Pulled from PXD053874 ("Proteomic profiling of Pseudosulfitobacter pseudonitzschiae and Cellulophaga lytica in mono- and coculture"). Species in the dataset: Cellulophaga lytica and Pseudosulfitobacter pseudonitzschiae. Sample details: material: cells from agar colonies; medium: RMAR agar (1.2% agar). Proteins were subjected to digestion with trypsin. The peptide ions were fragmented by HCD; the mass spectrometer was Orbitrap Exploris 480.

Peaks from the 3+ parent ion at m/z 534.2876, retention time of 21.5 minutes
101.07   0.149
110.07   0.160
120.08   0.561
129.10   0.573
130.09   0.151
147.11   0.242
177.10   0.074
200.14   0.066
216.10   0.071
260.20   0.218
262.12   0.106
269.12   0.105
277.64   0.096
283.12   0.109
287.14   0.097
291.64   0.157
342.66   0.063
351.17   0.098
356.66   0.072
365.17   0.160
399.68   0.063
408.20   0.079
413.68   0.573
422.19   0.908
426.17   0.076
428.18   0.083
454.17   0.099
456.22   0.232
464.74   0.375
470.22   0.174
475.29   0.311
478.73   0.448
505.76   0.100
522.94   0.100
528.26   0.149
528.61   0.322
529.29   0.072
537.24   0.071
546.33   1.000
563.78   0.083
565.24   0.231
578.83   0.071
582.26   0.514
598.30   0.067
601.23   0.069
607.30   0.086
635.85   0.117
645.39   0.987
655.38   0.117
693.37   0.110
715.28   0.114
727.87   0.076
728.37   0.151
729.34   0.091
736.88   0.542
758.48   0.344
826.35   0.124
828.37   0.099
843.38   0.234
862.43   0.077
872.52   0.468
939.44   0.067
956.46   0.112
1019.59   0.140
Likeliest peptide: KSDNHFNIVASQLK
P(correct): 99%
Chemical formula: C70H113N21O22
Theoretical neutral mass: 1599.8369 Da
Intensity explained: 84%
Bonds covered: 13 of 13
Protein's organism: Cellulophaga lytica
Neutral mass: 1599.841 Da
Order not fixed by the main ion series: none
What each peak is:
- immonium Q, 101.07
- immonium H, 110.07
- immonium F, 120.08
- y1-H2O, 129.10
- y1-NH3, 130.09
- y1, 147.11
- internal-SQ, 216.10
- y2, 260.20
- internal-FN, 262.12
- internal-ASQ-H2O, 269.12
- b5-NH3++, 283.12
- internal-ASQ, 287.14
- b5++, 291.64
- b6-NH3++, 356.66
- b6++, 365.17
- b7-NH3++, 413.68
- b7++, 422.19
- b4-NH3, 428.18
- internal-SDNH, 454.17
- b8-NH3++, 470.22
- y4, 475.29
- b8++, 478.73
- parent-NH3+++, 528.61
- y5, 546.33
- b10++, 563.78
- b5-NH3, 565.24
- y10++, 578.83
- b5, 582.26
- b11-H2O++, 598.30
- b11++, 607.30
- y11++, 635.85
- y6, 645.39
- y12++, 693.37
- b13++, 727.87
- y13-NH3++, 728.37
- b6, 729.34
- y13++, 736.88
- y7, 758.48
- b7-NH3, 826.35
- b7, 843.38
- y8, 872.52
- b8-NH3, 939.44
- b8, 956.46
- y9, 1019.59